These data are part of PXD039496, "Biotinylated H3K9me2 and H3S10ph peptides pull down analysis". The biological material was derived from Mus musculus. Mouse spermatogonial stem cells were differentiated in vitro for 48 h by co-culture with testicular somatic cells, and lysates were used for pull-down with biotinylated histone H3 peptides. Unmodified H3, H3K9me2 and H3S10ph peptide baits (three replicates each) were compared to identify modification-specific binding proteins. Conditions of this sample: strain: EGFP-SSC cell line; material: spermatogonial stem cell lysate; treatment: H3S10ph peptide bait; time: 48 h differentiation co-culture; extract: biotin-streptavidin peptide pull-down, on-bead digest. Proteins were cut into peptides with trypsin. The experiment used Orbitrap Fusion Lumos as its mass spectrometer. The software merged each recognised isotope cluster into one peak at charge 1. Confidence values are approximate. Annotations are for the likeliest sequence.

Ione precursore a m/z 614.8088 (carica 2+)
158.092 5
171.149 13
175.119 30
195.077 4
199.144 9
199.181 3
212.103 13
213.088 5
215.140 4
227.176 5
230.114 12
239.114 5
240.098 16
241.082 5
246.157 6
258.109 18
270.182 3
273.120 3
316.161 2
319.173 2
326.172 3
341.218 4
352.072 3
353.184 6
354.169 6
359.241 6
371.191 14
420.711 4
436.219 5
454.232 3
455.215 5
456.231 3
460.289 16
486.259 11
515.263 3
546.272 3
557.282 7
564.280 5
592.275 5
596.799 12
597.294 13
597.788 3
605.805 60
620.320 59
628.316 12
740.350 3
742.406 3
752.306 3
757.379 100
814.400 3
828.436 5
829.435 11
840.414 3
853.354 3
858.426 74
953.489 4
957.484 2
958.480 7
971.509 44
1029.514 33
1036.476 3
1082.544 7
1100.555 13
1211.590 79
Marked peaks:
y(1)+: 175.119
y(2)+: 246.157
y(3)+: 359.241
y(4)+: 460.289
y(5)+: 620.320
y(6)+: 757.379
y(7)+: 858.426
y(8)+: 971.509
y(8)++: 486.259
y(9)+: 1100.555
b(2)+: 258.109
b(3)+: 371.191
y(1)-NH3+: 158.092
y(6)-NH3+: 740.350
y(7)-H2O+: 840.414
y(7)-H2O++: 420.711
y(9)-H2O+: 1082.544
b(2)-H2O+: 240.098
b(2)-NH3+: 241.082
b(3)-H2O+: 353.184
b(3)-NH3+: 354.169
b(4)-H2O+: 454.232
b(4)-NH3+: 455.215
b(5)-NH3+: 592.275
b(6)-NH3+: 752.306
b(7)-NH3+: 853.354
a(2)+: 230.114
prec-H2O++: 605.805
int. LT: 215.140
int. TH: 239.114
Match: QELTHC(+57.02)TLAR
Est. probability: 0.99
Competing matches: -
Modifications: carbamidomethylation on C6; Monoisotopic mass: 1227.6030 Da; Explained intensity: 65%; Bonds covered: 9 of 9; Taxon: Mus musculus; Observed mass: 1227.603 Da; Order not shown by the fragments: none